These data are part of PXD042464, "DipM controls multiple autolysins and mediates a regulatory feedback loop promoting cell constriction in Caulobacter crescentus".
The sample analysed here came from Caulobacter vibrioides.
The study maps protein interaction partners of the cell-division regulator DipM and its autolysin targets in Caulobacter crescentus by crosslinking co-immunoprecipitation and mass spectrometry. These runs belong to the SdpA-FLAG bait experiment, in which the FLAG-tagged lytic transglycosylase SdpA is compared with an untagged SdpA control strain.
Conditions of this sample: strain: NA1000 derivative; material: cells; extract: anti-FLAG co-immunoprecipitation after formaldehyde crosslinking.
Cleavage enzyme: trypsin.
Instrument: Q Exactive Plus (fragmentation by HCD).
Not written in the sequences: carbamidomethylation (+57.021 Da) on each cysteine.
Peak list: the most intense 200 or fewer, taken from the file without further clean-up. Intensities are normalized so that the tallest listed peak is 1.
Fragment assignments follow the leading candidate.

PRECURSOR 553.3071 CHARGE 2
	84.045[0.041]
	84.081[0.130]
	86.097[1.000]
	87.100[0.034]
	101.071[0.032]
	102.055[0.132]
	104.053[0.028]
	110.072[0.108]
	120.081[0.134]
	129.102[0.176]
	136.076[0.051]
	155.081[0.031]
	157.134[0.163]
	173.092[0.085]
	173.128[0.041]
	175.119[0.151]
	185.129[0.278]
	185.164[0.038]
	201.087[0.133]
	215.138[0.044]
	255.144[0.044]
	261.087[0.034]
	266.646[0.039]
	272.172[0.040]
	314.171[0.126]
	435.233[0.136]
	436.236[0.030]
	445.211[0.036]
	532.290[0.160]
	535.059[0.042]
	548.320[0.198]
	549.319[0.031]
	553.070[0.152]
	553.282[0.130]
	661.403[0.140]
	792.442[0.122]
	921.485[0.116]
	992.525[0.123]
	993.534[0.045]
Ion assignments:
175.12  y1
272.17  y2
435.23  y3
548.32  y4
661.40  y5
792.44  y6
921.49  y7
992.53  y8
185.13  b2
314.17  b3
445.21  b4
255.14  y2-NH3
157.13  a2
173.09  internal AE-CO
201.09  internal AE
84.05  immonium E-H2O
86.10  immonium L/I
102.06  immonium E
104.05  immonium M
136.08  immonium Y
87.10  immonium L/I isotope
436.24  y3 isotope
549.32  y4 isotope
993.53  y8 isotope
Leading candidate: IAEMILYPR (prob. 99%)
Molecular formula: C51H84N12O13S
Calculated monoisotopic mass: 1104.6002 Da
Error: -0.5 ppm
Cleavages seen: 8 of 8
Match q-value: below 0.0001
Neutral mass: 1104.600 Da
Order not fixed by the main ion series: none